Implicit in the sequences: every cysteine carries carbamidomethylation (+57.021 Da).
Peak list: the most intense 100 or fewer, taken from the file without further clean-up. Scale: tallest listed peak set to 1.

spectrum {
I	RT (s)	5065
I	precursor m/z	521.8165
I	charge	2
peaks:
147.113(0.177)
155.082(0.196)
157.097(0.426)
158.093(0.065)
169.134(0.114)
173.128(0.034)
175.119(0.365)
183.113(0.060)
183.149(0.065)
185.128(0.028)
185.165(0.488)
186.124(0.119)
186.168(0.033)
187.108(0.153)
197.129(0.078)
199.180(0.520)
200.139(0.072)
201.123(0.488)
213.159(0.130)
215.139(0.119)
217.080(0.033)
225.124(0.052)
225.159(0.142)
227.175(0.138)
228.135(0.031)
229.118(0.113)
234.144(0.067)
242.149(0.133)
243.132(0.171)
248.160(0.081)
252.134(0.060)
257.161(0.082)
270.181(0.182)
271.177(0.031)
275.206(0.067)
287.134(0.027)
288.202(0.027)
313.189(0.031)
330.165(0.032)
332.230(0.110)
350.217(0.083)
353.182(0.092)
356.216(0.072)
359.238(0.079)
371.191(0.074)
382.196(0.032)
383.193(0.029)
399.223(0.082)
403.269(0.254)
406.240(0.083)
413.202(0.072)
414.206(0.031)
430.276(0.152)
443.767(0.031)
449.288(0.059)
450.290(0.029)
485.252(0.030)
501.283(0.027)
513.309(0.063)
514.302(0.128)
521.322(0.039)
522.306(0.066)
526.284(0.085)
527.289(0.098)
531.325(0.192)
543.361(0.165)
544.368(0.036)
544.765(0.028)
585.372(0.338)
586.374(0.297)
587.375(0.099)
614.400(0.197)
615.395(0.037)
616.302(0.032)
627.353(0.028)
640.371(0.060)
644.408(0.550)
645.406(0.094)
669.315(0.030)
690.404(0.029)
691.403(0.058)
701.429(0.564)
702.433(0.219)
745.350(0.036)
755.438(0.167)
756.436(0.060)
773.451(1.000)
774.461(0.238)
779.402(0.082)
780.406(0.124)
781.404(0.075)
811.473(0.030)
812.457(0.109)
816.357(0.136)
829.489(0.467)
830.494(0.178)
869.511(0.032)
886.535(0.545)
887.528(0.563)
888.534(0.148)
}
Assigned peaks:
* 147.11 = y1
* 157.10 = b2
* 257.16 = y4-H2O++
* 270.18 = b3
* 356.22 = internal-LEL
* 399.22 = b4
* 443.77 = y7++
* 514.30 = y4-NH3
* 531.33 = y4
* 644.41 = y5
* 645.41 = y5 13C
* 755.44 = y6-H2O
* 756.44 = y6-H2O 13C
* 773.45 = y6
* 774.46 = y6 13C
* 869.51 = y7-NH3
* 886.54 = y7
Call: VGLELLRDK
Reliability: probable, 95%
Next best: -
Mods: none; Calculated mass: 1041.6182 Da; Mass error: +0.2 ppm; Share of listed intensity explained: 29%; Bonds covered: 5 of 8; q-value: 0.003; Taxon: Homo sapiens; Precursor neutral mass: 1041.618 Da

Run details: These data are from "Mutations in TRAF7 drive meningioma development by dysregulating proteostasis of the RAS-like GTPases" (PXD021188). The sample originates from Homo sapiens. Conditions of this sample: material: primary meningeal cells; extract: tryptic digest, total proteome. The peptides result from digestion with trypsin. Mass spectrometer: Q Exactive HF.